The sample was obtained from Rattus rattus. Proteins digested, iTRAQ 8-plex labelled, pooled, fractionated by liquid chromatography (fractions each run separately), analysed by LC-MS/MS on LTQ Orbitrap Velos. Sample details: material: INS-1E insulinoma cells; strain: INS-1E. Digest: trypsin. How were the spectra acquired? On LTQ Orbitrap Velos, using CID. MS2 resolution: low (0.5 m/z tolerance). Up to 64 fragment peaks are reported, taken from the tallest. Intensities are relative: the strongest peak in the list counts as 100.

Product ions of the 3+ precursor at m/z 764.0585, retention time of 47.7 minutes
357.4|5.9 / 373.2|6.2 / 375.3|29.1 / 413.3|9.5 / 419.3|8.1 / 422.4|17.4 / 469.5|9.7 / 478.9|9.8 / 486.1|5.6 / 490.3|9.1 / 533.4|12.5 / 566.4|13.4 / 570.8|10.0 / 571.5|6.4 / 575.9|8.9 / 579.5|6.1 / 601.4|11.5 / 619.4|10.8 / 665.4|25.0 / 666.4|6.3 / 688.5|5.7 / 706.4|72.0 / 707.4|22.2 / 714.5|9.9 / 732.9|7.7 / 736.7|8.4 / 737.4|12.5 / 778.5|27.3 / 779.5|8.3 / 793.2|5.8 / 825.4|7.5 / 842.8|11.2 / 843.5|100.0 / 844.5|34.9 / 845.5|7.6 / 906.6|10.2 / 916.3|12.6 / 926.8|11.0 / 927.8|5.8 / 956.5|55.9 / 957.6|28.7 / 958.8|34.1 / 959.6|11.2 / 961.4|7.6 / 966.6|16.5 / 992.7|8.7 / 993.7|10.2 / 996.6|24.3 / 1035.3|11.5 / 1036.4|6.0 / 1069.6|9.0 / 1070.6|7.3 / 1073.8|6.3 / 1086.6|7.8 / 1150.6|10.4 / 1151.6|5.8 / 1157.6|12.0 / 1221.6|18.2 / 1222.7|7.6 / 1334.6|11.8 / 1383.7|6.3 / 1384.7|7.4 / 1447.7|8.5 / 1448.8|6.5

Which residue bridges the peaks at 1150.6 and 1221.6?
Observed 71.0, residue mass 71.0, matched to alanine (A).

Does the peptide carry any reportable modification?
Yes, specifically an iTRAQ 8-plex tag on the N-terminus and oxidation on M2.

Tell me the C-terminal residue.
Arginine, R.

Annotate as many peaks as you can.
375.3 y3, 490.3 y4, 619.4 y5, 706.4 y6, 843.5 y7, 422.4 y7^2, 956.5 y8, 478.9 y8^2, 1069.6 y9, 570.8 y10^2, 1384.7 y12, 419.3 b1, 566.4 b2, 665.4 b3, 778.5 b4, 906.6 b5, 1150.6 b7, 1221.6 b8, 1334.6 b9, 1447.7 b10, 793.2 b11^2, 958.8 b14^2, 601.4 y5-H2O, 688.5 y6-H2O, 825.4 y7-H2O, 575.9 y15^3 or b7^2, 666.4 b3+i, 707.4 y6+i, 779.5 b4+i, 844.5 y7+i, 957.6 y8+i, 1070.6 y9+i, 1151.6 b7+i, 1222.7 b8+i, 1448.8 b10+i

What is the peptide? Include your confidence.
1. (itraq8)-NM(ox)VLQEDAILHSEDSLR, confident

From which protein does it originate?
BLOC-1-related complex subunit 7 (Borcs7, A6JHN6, Rattus norvegicus), residues 55 to 71.

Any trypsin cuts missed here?
No missed sites.

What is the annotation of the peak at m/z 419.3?
Peak m/z 419.3 -> b1: the first residue (N), charge 1+.

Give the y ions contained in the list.
y3, y4, y5, y6, y7, y8, y9, y10 and y12.